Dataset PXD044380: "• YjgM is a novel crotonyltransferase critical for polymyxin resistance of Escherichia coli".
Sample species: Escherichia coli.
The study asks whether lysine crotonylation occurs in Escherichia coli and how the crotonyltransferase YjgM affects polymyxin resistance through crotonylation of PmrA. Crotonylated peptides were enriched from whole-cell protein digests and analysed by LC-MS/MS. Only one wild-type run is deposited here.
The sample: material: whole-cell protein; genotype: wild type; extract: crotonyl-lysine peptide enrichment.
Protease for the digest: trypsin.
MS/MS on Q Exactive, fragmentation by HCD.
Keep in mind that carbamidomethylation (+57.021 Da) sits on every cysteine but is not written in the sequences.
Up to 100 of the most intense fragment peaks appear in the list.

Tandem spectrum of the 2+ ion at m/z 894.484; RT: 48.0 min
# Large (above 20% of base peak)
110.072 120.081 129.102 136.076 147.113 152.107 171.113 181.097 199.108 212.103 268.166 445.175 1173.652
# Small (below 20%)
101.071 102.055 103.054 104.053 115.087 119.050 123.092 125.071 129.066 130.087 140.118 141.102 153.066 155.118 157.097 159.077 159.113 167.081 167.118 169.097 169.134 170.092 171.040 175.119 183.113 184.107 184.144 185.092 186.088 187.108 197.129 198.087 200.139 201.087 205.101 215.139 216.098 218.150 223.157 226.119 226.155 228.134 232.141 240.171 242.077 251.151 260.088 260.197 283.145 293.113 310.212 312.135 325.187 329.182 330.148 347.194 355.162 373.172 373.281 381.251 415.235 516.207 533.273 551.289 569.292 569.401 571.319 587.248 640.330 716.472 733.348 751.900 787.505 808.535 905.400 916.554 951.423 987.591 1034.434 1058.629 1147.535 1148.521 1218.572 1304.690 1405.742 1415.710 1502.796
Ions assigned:
147.113  y1
260.197  y2
373.281  y3
569.401  y4
716.472  y5
787.505  y6
916.554  y7
987.591  y8
1058.629  y9
1173.652  y10
1304.690  y11
1405.742  y12
1502.796  y13
751.900  y13++
187.108  b2
129.102  y1-H2O
130.087  y1-NH3
169.097  b2-H2O
268.166  b3-H2O
159.113  a2
312.135  internal PTM-H2O
330.148  internal PTM
415.235  internal AFK[Crotonyl]
445.175  internal PTMD
587.248  internal PTMDAA
102.055  imm E
104.053  imm M
120.081  imm F
Best match: VSVPTMDAAEAFK[Crotonyl]LIK - 99%
PTMs: crotonylation on K13
Chemical formula: C82H134N18O24S
Monoisotopic mass: 1786.9539 Da
Explained intensity: 36%
Backbone bonds with an ion: 14 of 15
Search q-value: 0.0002
Source protein: 4-hydroxy-3-methylbut-2-en-1-yl diphosphate synthase (flavodoxin) (ispG, P62622)
Organism: Escherichia coli
Observed mass: 1786.953 Da
Order taken from the database: V1-S2